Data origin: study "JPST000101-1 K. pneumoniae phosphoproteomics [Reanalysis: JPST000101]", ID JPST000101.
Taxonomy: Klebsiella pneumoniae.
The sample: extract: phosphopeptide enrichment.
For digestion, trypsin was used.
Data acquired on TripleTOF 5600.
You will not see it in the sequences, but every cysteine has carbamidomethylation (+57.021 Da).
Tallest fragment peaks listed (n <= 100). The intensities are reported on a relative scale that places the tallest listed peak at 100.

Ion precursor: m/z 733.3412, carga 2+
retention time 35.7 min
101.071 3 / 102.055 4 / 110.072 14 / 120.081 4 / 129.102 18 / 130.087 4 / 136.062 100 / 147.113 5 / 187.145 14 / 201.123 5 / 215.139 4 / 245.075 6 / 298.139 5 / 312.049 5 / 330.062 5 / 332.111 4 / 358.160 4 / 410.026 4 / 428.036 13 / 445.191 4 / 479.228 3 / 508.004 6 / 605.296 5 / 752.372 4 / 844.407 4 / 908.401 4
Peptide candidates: {"LSDEITDSPM[Oxidation]VDK": "90%"}
PTMs: oxidation on M10
Molecular formula: C60H100N14O26S
Error: +1.7 ppm
Explained intensity: 23%
Bonds covered: 5 of 12
Residues the ladder does not order: L1-S2, D3-E4, T6-S8, P9-D12
What each peak is: y1+ (147.113), y5+ (605.296), y8+ (908.401), b2+ (201.123), b4+ (445.191), y1-H2O+ (129.102), y1-NH3+ (130.087), y8-CH4SO+ (844.407), b3-H2O+ (298.139), E immonium (102.055)